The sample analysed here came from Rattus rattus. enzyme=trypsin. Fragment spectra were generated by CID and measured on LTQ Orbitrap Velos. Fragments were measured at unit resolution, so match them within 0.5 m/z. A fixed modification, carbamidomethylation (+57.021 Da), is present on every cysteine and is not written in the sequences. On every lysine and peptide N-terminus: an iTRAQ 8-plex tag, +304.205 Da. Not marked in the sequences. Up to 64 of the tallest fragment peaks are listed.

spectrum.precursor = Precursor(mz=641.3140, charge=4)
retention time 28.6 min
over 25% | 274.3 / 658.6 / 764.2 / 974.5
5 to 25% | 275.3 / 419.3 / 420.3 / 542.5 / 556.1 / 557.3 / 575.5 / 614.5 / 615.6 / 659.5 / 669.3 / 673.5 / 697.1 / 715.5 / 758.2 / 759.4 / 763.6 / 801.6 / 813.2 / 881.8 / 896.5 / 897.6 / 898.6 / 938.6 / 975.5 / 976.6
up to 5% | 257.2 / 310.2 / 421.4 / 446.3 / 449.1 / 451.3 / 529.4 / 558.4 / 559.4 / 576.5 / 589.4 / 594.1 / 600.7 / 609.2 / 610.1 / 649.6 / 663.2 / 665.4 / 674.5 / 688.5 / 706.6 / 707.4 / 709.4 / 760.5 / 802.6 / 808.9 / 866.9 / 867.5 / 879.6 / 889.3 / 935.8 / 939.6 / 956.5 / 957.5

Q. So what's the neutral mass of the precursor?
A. Using (m/z − 1.00728) × 4, the mass is 2561.227 Da.

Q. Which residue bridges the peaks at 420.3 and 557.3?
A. The observed gap, 137.0, agrees with the residue mass of histidine (H), 137.1.

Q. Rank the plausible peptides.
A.
1. DHPQDFRDPPDHQNLGDVR 0.99

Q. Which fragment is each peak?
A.
257.2,y_2-NH3
274.3,y_2
420.3,b_1
421.4,b_1 isotope
446.3,y_4
529.4,a_2
542.5,b_11+++ or y_5-NH3
557.3,b_2
558.4,b_2 isotope
615.6,y_11-H2O++
658.6,b_8++
673.5,y_6
674.5,y_6 isotope
801.6,y_7
802.6,y_7 isotope
897.6,b_5
898.6,b_5 isotope
938.6,y_8
939.6,y_8 isotope

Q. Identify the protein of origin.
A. Ral guanine nucleotide dissociation stimulator like 3 (Ralgdsl3, A0ABK0LCF5, Rattus norvegicus), residues 204 to 222.

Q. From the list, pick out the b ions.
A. b1, b2, b5 and b8.

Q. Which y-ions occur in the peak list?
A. y2, y4, y6, y7 and y8.